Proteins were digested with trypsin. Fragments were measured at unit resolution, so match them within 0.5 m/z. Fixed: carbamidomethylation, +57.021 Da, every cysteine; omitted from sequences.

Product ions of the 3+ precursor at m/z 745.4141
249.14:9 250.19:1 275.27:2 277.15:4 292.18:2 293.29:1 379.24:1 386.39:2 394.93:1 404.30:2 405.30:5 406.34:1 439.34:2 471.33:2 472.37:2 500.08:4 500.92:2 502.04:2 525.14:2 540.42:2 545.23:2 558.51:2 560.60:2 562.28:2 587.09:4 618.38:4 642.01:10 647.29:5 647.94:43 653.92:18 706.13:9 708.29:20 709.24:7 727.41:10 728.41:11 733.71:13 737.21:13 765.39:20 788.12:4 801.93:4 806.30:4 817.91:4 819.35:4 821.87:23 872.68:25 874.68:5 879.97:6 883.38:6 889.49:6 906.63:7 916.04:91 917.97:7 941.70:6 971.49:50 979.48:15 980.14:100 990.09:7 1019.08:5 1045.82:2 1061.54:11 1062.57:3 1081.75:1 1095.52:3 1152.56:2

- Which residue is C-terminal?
  Lysine, K.

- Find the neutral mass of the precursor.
  Neutral mass: 2233.220 Da; formula: (m/z − 1.00728) × 3.

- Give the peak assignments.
  - y7, 874.68
- y10^2 +GLK, 587.09
- y12^2 +QD, 708.29
- y13^2 +L, 765.39
- y14^2 +L, 821.87
- y17^2 +QST, 979.48
- y18^2 +Y, 1061.54
- b2 +LY, 277.15
- b3 +Q, 405.30
- b7, 819.35
- b17-H2O^2, 971.49
- a2, 249.14
- b3+i, 406.34

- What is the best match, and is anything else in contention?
  LYQSTLLQDGLKDLLEEKK (99%)

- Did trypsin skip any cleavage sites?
  missed=2; after K12 and K18.

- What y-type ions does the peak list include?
  y7, y10, y12, y13, y14, y17 and y18.